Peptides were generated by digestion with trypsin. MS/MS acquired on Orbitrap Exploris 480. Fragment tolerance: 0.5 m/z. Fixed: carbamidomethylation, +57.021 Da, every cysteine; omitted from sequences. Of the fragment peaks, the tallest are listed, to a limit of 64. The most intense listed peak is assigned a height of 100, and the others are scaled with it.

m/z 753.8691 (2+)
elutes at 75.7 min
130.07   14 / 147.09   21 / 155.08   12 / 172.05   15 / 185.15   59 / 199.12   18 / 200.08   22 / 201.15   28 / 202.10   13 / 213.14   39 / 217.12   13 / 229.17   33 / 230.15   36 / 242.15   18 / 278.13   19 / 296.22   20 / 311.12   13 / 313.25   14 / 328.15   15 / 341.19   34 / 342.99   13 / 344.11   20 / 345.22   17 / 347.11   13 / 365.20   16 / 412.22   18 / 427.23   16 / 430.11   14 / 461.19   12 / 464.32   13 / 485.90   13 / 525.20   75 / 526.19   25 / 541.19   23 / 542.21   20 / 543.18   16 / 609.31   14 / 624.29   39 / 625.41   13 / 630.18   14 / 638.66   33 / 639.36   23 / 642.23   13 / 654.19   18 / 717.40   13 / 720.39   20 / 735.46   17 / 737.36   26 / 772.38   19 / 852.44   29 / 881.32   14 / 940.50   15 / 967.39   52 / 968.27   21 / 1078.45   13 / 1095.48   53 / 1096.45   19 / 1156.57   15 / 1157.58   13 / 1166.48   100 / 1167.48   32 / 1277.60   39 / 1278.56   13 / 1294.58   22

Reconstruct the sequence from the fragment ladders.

The precursor is at m/z 753.8691, its charge is 2+, and its neutral mass is 1505.724 Da.

y ions read from the C-terminal end; the starting point is water plus a proton (19.018):
y1 147.09: +128.07 = K/Q
y2 278.13: +131.04 = M
y3 365.20: +87.07 = S
y4 525.20: +160.00 = C(+57.02)
y5 624.29: +99.09 = V
y6 737.36: +113.07 = L/I
y7 852.44: +115.08 = D
y8 967.39: +114.95 = D
y9 1095.48: +128.09 = K/Q
y10 1166.48: +71.00 = A
y11 1294.58: +128.10 = K/Q
From: last y ion; to: whole peptide (MH+); difference: 212.15 = a gap, perhaps D + P, or L/I + V

The b series is read from the N-terminus and starts from a proton (1.007):
b2 213.14: +212.13 = a gap, perhaps D + P, or L/I + V
b3 341.19: +128.05 = K/Q
b4 412.22: +71.03 = A

The steps fix <gap 212.13>(K/Q)A(K/Q)DDLVCSM(K/Q), where a mass stands for residues that they leave open. Mass does not tell L from I, so L stands for either.

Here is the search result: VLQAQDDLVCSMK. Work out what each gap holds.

212.13 Da is VL, whose residues add up to 212.152.
The whole peptide comes to 1505.722 Da, against 1505.724 measured.

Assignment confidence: 99%
Peak labels: 147.09 [y_1 +K]; 278.13 [y_2 +M]; 365.20 [y_3 +S]; 525.20 [y_4 +C]; 624.29 [y_5 +V]; 737.36 [y_6 +L]; 852.44 [y_7 +D]; 967.39 [y_8 +D]; 1095.48 [y_9 +Q]; 1166.48 [y_10 +A]; 1294.58 [y_11 +Q]; 213.14 [b_2 +VL]; 341.19 [b_3 +Q]; 412.22 [b_4 +A]; 130.07 [y_1-NH3]; 1078.45 [y_9-NH3]; 185.15 [a_2]; 313.25 [a_3]; 526.19 [y_4 isotope]; 625.41 [y_5 isotope]; 968.27 [y_8 isotope]; 1096.45 [y_9 isotope]; 1167.48 [y_10 isotope]